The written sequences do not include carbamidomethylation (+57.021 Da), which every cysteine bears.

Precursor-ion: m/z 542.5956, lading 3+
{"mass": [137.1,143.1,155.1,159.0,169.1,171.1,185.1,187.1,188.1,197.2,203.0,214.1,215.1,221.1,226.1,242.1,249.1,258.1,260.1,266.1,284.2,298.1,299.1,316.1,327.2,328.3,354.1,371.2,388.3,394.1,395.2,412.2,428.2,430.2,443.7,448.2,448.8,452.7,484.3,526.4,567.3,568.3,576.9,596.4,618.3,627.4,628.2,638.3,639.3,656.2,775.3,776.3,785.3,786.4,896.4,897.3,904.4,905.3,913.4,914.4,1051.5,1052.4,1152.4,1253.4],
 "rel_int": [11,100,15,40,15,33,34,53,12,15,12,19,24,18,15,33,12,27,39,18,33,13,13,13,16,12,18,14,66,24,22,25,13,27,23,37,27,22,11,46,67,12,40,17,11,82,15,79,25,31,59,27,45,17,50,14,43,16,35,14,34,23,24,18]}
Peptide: TGTITTFEHAHNMR[Label:13C(6)15N(4)]
Estimated confidence: 0.99
Molecular formula: C62[13C]6H106N18[15N]4O22S | Matched intensity: 54% | Species: Homo sapiens | Residues the ladder does not order: T1-G2
Explained peaks: b2 (159.0) | y1 (185.1) | b3-H2O (242.1) | b3 (260.1) | y4++ (284.2) | y2-H2O (298.1) | y2 (316.1) | y6++ (388.3) | y3 (430.2) | y7-H2O++ (443.7) | y7++ (452.7) | y8++ (526.4) | y4 (567.3) | y4 isotope (568.3) | y9++ (576.9) | y10-H2O++ (618.3) | y10++ (627.4) | y5 (638.3) | y5 isotope (639.3) | b12++ (656.2) | y6 (775.3) | y6 isotope (776.3) | y7 (904.4) | y7 isotope (905.3) | y8 (1051.5) | y8 isotope (1052.4) | y9 (1152.4) | y10 (1253.4)

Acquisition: Taxon: Homo sapiens. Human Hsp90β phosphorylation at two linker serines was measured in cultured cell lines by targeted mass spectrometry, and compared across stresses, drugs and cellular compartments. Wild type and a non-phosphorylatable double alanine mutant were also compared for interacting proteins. Which instrument? Orbitrap Fusion. MS2 resolution: low (0.5 m/z tolerance).